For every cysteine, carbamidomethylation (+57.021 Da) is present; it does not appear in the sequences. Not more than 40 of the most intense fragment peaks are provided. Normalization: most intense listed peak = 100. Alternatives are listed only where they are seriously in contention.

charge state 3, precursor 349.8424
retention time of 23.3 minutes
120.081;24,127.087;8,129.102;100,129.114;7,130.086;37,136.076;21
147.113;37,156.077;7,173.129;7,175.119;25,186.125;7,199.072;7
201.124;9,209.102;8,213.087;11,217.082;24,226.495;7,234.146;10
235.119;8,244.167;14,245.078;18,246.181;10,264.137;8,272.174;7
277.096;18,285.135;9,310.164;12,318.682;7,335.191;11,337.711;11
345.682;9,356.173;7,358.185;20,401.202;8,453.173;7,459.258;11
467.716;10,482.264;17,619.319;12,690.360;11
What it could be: {"IDEAHFTSK": 0.99}
Monoisotopic mass: 1046.5033 Da | Precursor error: +2.0 ppm | Intensity explained: 53% | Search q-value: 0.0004 | From protein: NET1-associated nuclear protein 1 (NAN1, A0ABP0DZC9) | Position in protein: 615-623 | Residues whose order the peaks leave open: D2-E3
Fragment ions:
147.113 → y1
234.146 → y2
335.191 → y3
482.264 → y4
619.319 → y5
310.164 → y5++
690.360 → y6
345.682 → y6++
467.716 → y8++
129.102 → y1-H2O
130.086 → y1-NH3
401.202 → y7-H2O++
201.124 → a2
356.173 → int(AHF)
453.173 → int(DEAH)
120.081 → imm(F)

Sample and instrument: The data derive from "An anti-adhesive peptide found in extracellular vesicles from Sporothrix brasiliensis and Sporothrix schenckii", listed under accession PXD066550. Material from Sporothrix sp. was analysed. Digestion of the proteins employed trypsin. Note that the data were acquired on Orbitrap Exploris 480 with HCD fragmentation.